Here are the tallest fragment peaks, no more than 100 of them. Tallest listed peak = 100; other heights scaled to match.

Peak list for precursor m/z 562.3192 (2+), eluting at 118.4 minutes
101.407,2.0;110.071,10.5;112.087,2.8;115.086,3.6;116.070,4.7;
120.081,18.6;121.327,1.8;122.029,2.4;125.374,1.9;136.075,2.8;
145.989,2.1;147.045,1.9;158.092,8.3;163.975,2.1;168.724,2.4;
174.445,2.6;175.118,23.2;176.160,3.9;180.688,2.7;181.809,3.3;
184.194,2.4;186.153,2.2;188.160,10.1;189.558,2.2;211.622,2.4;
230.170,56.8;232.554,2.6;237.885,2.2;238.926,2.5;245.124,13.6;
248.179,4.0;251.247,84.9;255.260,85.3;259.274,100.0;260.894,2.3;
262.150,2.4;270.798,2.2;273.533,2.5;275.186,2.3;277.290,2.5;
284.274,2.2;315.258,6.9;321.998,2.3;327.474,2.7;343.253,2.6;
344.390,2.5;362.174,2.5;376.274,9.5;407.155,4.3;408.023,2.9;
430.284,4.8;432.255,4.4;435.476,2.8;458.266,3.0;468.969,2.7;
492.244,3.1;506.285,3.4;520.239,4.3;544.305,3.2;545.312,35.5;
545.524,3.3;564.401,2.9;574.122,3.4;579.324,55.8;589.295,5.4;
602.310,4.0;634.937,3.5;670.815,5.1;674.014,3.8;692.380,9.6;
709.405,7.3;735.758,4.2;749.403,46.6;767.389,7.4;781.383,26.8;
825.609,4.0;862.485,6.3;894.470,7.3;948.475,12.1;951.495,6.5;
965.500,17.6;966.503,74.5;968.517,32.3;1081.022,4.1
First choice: [+229.1629]-ISDFGLSR - secure
Modifications: a TMT 6/10/11-plex tag on the N-terminus | Formula: C47[13C]4H83N12[15N]O15 | Theoretical neutral mass: 1122.6236 Da | Mass error: +0.2 ppm | Backbone bonds with an ion: 7 of 7 | Measured neutral mass: 1122.624 Da
Fragment annotation: Imm-R-NH3 at 112.087 | Imm-F at 120.081 | y1-NH3 at 158.092 | y1 at 175.118 | whole tag at 230.170 | y2-NH3 at 245.124 | y2 at 262.150 | a1 at 315.258 | b1 at 343.253 | internal SDFG at 407.155 | b2 at 430.284 | y4 at 432.255 | b3 at 545.312 | y5 at 579.324 | b4 at 692.380 | b5 at 749.403 | y7 at 781.383 | b6 at 862.485

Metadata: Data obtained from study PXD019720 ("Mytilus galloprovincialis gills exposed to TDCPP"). Sample from Mytilus galloprovincialis. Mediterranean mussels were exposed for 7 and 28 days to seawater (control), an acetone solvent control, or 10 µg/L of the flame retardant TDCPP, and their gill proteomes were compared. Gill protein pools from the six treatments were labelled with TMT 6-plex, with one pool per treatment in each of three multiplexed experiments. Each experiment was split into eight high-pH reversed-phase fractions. The sample: run type: fraction series; material: gills; mixed conditions: control, solvent control (acetone) and TDCPP 10 µg/L at 7 and 28 days; extract: high pH reversed-phase peptide fraction; fraction: fraction 6. Protein digestion was performed with trypsin. The instrument in this experiment was LTQ Orbitrap Elite.